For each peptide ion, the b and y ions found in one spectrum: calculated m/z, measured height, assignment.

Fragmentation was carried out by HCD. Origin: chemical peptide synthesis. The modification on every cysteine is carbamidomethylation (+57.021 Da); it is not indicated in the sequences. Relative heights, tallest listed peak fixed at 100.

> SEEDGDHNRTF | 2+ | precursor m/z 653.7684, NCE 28
166.086 ... 2 "y1"
217.082 ... 68 "b2"
267.134 ... 7 "y2"
337.672 ... 8 "y5++"
346.124 ... 18 "b3"
395.186 ... 1 "y6++"
423.235 ... 12 "y3"
423.696 ... 40 "y7++"
461.151 ... 20 "b4"
481.210 ... 47 "y8++"
518.173 ... 2 "b5"
520.705 ... 39 "b9++"
545.731 ... 100 "y9++"
571.229 ... 49 "b10++"
610.252 ... 20 "y10++"
633.200 ... 11 "b6"
674.337 ... 47 "y5"
770.259 ... 16 "b7"
789.364 ... 9 "y6"
846.385 ... 38 "y7"
884.302 ... 6 "b8"
961.412 ... 28 "y8"
1040.403 ... 3 "b9"
1090.455 ... 28 "y9"

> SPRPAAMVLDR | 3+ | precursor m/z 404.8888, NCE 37
171.100 ... 3 "b3++"
175.119 ... 100 "y1"
185.092 ... 2 "b2"
219.627 ... 2 "b4++"
255.145 ... 3 "b5++"
290.146 ... 25 "y2"
341.193 ... 32 "b3"
403.230 ... 77 "y3"
438.246 ... 2 "b4"
502.298 ... 61 "y4"
509.283 ... 37 "b5"
514.787 ... 1 "y9++"
580.320 ... 84 "b6"
633.339 ... 15 "y5"
704.376 ... 3 "y6"
711.361 ... 27 "b7"
775.413 ... 2 "y7"
810.429 ... 1 "b8"
872.466 ... 3 "y8"

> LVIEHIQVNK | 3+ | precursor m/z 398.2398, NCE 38
147.113 ... 98 "y1"
213.160 ... 42 "b2"
261.156 ... 100 "y2"
360.224 ... 40 "y3"
369.716 ... 47 "y6++"
434.238 ... 12 "y7++"
488.283 ... 42 "y4"
592.345 ... 29 "b5"
601.367 ... 54 "y5"
738.426 ... 31 "y6"
867.468 ... 22 "y7"

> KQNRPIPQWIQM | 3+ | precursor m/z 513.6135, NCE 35
150.058 ... 61 "y1"
257.161 ... 1 "b2"
264.156 ... 1 "b4++"
278.117 ... 15 "y2"
369.224 ... 6 "b6++"
417.751 ... 5 "b7++"
481.780 ... 77 "b8++"
527.305 ... 3 "b4"
574.820 ... 100 "b9++"
631.362 ... 30 "b10++"
695.391 ... 7 "b11++"
737.442 ... 15 "b6"
962.553 ... 13 "b8"
1148.632 ... 5 "b9"
1261.716 ... 1 "b10"